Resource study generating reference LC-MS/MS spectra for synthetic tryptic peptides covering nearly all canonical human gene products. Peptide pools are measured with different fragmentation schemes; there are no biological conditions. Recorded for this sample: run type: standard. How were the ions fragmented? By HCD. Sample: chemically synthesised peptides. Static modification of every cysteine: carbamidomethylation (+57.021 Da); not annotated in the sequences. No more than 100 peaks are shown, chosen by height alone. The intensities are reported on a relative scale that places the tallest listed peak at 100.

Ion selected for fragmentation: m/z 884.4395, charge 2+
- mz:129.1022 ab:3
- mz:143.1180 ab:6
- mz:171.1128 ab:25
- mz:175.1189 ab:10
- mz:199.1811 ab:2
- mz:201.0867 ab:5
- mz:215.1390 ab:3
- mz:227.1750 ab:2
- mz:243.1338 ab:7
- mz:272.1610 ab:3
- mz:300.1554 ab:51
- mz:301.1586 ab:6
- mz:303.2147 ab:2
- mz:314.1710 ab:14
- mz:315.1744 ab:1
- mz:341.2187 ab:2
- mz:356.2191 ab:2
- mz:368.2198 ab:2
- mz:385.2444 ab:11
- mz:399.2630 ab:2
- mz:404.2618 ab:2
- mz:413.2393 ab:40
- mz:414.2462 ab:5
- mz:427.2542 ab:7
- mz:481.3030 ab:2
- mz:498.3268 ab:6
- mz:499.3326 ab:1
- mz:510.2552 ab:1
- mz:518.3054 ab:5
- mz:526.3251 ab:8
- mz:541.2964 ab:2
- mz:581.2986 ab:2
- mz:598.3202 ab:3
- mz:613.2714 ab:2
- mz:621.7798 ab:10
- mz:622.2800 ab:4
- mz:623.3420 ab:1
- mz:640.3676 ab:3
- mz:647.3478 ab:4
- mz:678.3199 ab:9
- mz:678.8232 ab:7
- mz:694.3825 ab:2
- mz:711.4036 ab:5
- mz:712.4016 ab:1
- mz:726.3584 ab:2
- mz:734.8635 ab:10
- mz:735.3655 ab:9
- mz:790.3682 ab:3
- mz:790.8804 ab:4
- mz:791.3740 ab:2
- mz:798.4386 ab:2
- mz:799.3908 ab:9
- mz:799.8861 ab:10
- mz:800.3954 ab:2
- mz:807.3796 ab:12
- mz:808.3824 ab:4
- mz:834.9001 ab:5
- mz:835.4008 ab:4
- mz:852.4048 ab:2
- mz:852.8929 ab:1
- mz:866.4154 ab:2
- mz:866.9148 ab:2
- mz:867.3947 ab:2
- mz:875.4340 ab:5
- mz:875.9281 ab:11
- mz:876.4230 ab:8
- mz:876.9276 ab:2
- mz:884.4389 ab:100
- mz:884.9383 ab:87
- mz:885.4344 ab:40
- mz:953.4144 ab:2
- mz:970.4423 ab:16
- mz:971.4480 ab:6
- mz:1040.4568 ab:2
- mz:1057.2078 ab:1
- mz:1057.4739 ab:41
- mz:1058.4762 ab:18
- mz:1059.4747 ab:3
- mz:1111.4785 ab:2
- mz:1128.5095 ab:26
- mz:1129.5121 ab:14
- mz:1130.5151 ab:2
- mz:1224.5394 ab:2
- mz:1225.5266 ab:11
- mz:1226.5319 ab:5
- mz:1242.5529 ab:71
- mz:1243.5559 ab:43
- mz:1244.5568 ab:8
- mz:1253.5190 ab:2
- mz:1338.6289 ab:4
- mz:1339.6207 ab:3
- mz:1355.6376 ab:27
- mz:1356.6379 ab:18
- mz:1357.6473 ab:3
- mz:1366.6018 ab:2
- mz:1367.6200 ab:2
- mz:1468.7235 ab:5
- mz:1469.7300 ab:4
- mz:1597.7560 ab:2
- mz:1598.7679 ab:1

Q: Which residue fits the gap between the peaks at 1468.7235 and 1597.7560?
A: The distance between the peaks is 129.0325, which fits the residue mass of glutamate (E), 129.0426.

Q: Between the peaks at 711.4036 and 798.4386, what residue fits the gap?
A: That is a gap of 87.0350, so it matches serine (S) (residue mass 87.0320).

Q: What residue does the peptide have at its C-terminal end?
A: R, that is, arginine.

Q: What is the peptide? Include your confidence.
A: VAELINASYCENTKR
Estimated confidence: 99%

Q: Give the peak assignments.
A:
143.1180  a_2
171.1128  b_2
175.1189  y_1
199.1811  internal LI-CO
201.0867  internal AE
215.1390  internal EL-CO
227.1750  internal LI
243.1338  internal EL
272.1610  a_3
300.1554  b_3
301.1586  b_3 isotope
303.2147  y_2
314.1710  internal AEL
315.1744  internal AEL isotope
341.2187  internal LIN
356.2191  internal ELI
385.2444  a_4
404.2618  y_3
413.2393  b_4
414.2462  b_4 isotope
427.2542  internal AELI
498.3268  a_5
499.3326  a_5 isotope
518.3054  y_4
526.3251  b_5
613.2714  y_10-NH3^2+
621.7798  y_10^2+
622.2800  y_10^2+ isotope
623.3420  b_6-NH3
640.3676  b_6
647.3478  y_5
678.3199  y_11^2+
678.8232  y_11^2+ isotope
694.3825  b_7-NH3
711.4036  b_7
712.4016  b_7 isotope
726.3584  y_12-NH3^2+
734.8635  y_12^2+
735.3655  y_12^2+ isotope
798.4386  b_8
799.3908  y_13^2+
799.8861  y_13^2+ isotope
807.3796  y_6
808.3824  y_6 isotope
834.9001  y_14^2+
835.4008  y_14^2+ isotope
875.4340  prec-H2O^2+
875.9281  prec-NH3^2+
876.4230  prec-NH3^2+ isotope
876.9276  prec-NH3^2+ 2nd isotope
884.4389  prec^2+
884.9383  prec^2+ isotope
885.4344  prec^2+ 2nd isotope
953.4144  y_7-NH3
970.4423  y_7
971.4480  y_7 isotope
1057.4739  y_8
1058.4762  y_8 isotope
1059.4747  y_8 2nd isotope
1111.4785  y_9-NH3
1128.5095  y_9
1129.5121  y_9 isotope
1130.5151  y_9 2nd isotope
1224.5394  y_10-H2O
1225.5266  y_10-NH3
1226.5319  y_10-NH3 isotope
1242.5529  y_10
1243.5559  y_10 isotope
1244.5568  y_10 2nd isotope
1355.6376  y_11
1356.6379  y_11 isotope
1357.6473  y_11 2nd isotope
1468.7235  y_12
1469.7300  y_12 isotope
1597.7560  y_13
1598.7679  y_13 isotope

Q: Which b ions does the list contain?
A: b2, b3, b4, b5, b6, b7 and b8.

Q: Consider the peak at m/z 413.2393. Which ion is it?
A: The identity of the m/z 413.2393 peak is b_4: the first 4 residues (VAEL), charge 1+.